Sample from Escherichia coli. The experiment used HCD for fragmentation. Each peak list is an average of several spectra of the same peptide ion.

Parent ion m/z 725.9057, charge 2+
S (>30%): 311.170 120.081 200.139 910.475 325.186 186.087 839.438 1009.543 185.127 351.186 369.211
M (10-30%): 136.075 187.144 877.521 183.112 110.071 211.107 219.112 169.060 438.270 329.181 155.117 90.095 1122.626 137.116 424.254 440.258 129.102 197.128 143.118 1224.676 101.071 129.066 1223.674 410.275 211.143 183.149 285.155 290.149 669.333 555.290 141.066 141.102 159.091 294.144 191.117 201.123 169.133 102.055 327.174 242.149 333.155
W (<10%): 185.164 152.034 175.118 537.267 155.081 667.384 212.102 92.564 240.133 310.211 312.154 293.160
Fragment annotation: y1 +R[+10.0083] 185.13; y3 +PS 369.21; y4 +W 555.29; y5 +N 669.33; y7 +GI 839.44; y8 +A 910.48; y9 +V 1009.54; y10 +L 1122.63; y11 +T 1223.67; b3 +NLT 329.18; b2-17 211.11; b3-18 311.17; b3-17 312.15; b4-18 424.25; a2 200.14; AGI internal 242.15; GIN internal 285.16; imm. W 159.09; y11 M+1 1224.68
Candidate: NLTLVAGINWPSR[+10.0083]
How sure: secure
Chemical formula: C59[13C]6H105N15[15N]4O18
Matched intensity: 41%
Bond coverage: 9 of 12
Species: Escherichia coli
Stretches of unproven order: N1-L2, G7-I8, P11-S12